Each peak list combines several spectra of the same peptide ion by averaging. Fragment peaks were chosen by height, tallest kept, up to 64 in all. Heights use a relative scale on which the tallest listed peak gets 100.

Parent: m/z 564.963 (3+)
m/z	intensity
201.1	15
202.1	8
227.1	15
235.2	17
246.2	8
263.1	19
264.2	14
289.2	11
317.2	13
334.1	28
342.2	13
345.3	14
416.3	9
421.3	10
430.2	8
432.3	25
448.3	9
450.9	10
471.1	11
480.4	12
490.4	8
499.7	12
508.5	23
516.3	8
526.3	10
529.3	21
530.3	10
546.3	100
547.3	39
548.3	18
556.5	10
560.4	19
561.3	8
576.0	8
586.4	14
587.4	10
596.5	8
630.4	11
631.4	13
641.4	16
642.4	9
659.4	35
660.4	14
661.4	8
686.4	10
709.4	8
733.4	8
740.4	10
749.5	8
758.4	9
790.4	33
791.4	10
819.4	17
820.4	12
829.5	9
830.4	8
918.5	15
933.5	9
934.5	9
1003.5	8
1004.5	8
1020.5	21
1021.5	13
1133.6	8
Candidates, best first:
* IIDFALSNC(cam)INSGIR (confidence 0.99)
Mods: carbamidomethylation on C9
Chemical formula: C73H121N21O23S
Calculated monoisotopic mass: 1691.8665 Da
Intensity explained: 48%
Bond coverage: 11 of 14
Protein match: Glucose-1-phosphate adenylyltransferase (glgC, P0A6V1)
Species: Escherichia coli
Annotation:
201.1	15	n/a
202.1	8	n/a
227.1	15	b2
235.2	17	n/a
246.2	8	n/a
263.1	19	n/a
264.2	14	n/a
289.2	11	n/a
317.2	13	n/a
334.1	28	n/a
342.2	13	b3
345.3	14	y3
416.3	9	n/a
421.3	10	n/a
430.2	8	n/a
432.3	25	y4
448.3	9	n/a
450.9	10	n/a
471.1	11	n/a
480.4	12	n/a
490.4	8	n/a
499.7	12	n/a
508.5	23	n/a
516.3	8	n/a
526.3	10	n/a
529.3	21	y5-NH3
530.3	10	y5-NH3 isotope
546.3	100	y5
547.3	39	y5 isotope
548.3	18	n/a
556.5	10	n/a
560.4	19	b5
561.3	8	b5 isotope
576.0	8	n/a
586.4	14	n/a
587.4	10	n/a
596.5	8	n/a
630.4	11	n/a
631.4	13	b11 2+
641.4	16	y6-H2O
642.4	9	n/a
659.4	35	y6
660.4	14	y6 isotope
661.4	8	n/a
686.4	10	n/a
709.4	8	n/a
733.4	8	n/a
740.4	10	n/a
749.5	8	n/a
758.4	9	n/a
790.4	33	y14 2+
791.4	10	n/a
819.4	17	y7
820.4	12	n/a
829.5	9	n/a
830.4	8	n/a
918.5	15	n/a
933.5	9	y8
934.5	9	n/a
1003.5	8	y9-NH3
1004.5	8	n/a
1020.5	21	y9
1021.5	13	y9 isotope
1133.6	8	y10

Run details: The origin of the sample is Escherichia coli. Fragmentation | HCD. Fragment m/z values are accurate only to about 0.5.